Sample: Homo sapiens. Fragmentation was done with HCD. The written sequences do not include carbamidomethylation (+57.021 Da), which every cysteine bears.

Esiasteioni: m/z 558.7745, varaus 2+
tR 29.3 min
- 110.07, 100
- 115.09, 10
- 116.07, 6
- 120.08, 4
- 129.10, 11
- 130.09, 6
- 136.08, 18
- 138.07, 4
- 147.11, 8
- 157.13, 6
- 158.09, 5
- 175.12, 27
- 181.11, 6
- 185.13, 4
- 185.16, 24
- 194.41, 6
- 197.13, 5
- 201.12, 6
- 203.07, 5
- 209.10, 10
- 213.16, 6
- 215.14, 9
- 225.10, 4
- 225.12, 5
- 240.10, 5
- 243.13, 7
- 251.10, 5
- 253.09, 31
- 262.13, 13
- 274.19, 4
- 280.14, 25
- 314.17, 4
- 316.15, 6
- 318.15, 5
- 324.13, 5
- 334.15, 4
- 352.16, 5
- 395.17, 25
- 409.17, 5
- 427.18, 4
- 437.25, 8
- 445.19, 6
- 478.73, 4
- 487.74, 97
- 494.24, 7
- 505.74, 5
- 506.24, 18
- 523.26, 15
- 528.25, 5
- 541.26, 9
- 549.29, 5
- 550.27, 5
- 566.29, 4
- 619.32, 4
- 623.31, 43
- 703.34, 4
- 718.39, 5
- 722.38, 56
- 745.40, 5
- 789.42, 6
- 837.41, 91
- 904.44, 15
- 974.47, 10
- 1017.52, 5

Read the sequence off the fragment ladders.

For precursor m/z 558.7745 and charge 2+: neutral mass 1115.534 Da.

Reading from the C-terminal end, the y series starts at water plus a proton (19.018):
y1 175.12: +156.10 = R
y2 274.19: +99.07 = V
y3 437.25: +163.06 = Y
y4 566.29: +129.04 = E
y5 623.31: +57.02 = G
y6 722.38: +99.07 = V
y7 837.41: +115.03 = D
y8 974.47: +137.06 = H
Last y -> MH+ (whole peptide): 142.07 = perhaps A + A

Here is the b series, read from the N-terminus and starting from a proton (1.007):
b? 280.14: +279.13 = a gap, not read here
b? 395.17: +115.03 = D
b? 494.24: +99.07 = V

These steps get as far as <gap 142.07>HDVGEYVR, leaving the gaps open.

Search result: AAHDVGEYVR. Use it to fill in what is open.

142.07 Da is AA, whose residues add up to 142.074.
The peptide's calculated mass is 1115.536 Da.

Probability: 0.99
Explained peaks: 110.07 (imm(H)), 115.09 (a2), 136.08 (imm(Y)), 158.09 (y1-NH3), 175.12 (y1), 181.11 (int AH-CO), 209.10 (int AH), 225.10 (int HD-CO), 253.09 (int HD), 262.13 (b3-H2O), 274.19 (y2), 280.14 (b3), 324.13 (int AHD), 352.16 (int HDV), 395.17 (b4), 437.25 (y3), 478.73 (y8-H2O 2+), 487.74 (y8 2+), 494.24 (b5), 523.26 (y9 2+), 566.29 (y4), 623.31 (y5), 722.38 (y6), 837.41 (y7), 974.47 (y8)